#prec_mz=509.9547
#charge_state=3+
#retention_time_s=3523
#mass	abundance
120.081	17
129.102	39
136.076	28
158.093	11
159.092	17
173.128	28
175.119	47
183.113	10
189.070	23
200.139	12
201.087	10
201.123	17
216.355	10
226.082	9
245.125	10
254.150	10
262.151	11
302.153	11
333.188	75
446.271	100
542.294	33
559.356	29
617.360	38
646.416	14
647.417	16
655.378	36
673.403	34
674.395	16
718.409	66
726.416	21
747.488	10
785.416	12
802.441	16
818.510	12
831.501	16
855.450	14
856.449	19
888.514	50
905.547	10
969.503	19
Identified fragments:
446.271: y4+
333.188: y3+
175.119: y1+
655.378: b6+
673.403: y6+
542.294: b5+
559.356: y5+
726.416: b7+
856.449: y8-NH3+
969.503: b9+
120.081: b2-H2O++
802.441: y7+
855.450: b8+
785.416: y7-NH3+
262.151: y2+
158.093: y1-NH3+
201.087: int(AE)
245.125: y2-NH3+
Candidates:
1) KQGDLLAENLIASR (99%)
PTMs: none
Chemical formula: C65H114N20O22
Calculated mass: 1526.8417 Da
Precursor error: +0.4 ppm
Intensity explained: 53%
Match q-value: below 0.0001

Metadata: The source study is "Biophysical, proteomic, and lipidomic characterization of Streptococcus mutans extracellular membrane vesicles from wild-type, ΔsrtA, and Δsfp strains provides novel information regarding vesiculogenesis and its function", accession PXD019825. This sample is of Streptococcus mutans serotype C origin. The sample: material: cytoplasmic membrane; medium: Terleckyj defined medium; genotype: srtA deletion. Peptides were generated by digestion with trypsin. Instrument used: Q Exactive HF.